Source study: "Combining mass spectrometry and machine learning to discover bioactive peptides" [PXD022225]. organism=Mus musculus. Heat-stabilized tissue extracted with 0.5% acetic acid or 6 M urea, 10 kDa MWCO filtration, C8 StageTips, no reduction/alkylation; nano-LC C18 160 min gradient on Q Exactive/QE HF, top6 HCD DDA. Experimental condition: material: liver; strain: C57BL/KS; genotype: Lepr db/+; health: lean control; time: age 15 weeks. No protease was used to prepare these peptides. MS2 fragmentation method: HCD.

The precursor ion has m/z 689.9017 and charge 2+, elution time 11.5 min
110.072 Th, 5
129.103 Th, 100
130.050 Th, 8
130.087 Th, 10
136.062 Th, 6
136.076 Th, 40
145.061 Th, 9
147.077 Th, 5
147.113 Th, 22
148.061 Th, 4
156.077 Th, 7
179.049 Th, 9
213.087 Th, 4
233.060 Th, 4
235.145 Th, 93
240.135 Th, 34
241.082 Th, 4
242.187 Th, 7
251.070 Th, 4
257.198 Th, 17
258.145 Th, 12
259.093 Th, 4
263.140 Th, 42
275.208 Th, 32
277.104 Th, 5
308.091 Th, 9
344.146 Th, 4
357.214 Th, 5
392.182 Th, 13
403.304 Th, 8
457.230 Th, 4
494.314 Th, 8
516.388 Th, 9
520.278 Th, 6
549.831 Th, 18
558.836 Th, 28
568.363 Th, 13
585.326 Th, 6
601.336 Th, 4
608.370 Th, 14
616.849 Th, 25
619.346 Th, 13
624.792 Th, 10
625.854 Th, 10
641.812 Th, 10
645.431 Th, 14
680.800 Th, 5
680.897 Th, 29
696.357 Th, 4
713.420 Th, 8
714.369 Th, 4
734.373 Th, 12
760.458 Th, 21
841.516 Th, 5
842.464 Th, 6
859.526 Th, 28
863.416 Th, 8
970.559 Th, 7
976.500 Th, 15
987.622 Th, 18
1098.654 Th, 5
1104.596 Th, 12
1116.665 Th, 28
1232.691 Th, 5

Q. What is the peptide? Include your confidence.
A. YVEKVDELKKK
Estimated probability: 99%

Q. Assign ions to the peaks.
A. 129.103 [y1-H2O]; 235.145 [a2]; 263.140 [b2]; 136.076 [imm. Y]; 240.135 [int. EK-H2O]; 275.208 [y2]; 680.897 [parent-H2O++]; 859.526 [y7]; 558.836 [y9++]; 1116.665 [y9]; 616.849 [b10++]; 147.113 [y1]; 760.458 [y6]; 987.622 [y8]; 549.831 [y9-H2O++]; 257.198 [y2-H2O]; 976.500 [b8]; 645.431 [y5]; 608.370 [y10++]; 619.346 [b5]; 392.182 [b3]; 258.145 [int. EK]; 1104.596 [b9]; 734.373 [b6]; 130.087 [y1-NH3]; 516.388 [y4]; 494.314 [y8++]; 863.416 [b7]; 403.304 [y3]; 242.187 [int. LK]; 520.278 [b4]; 1098.654 [y9-H2O]; 1232.691 [b10]; 841.516 [y7-H2O]; 357.214 [int. VEK]; 601.336 [b5-H2O]; 457.230 [int. VDEL]; 344.146 [int. VDE]

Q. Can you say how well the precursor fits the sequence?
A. Calculated m/z 689.9007 implies an error of +1.5 ppm.

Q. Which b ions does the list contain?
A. b2, b3, b4, b5, b6, b7, b8, b9 and b10.

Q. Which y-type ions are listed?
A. y1, y2, y3, y4, y5, y6, y7, y8, y9 and y10.

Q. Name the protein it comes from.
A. Acyl-CoA-binding protein (Dbi, P31786), residues 74 to 84.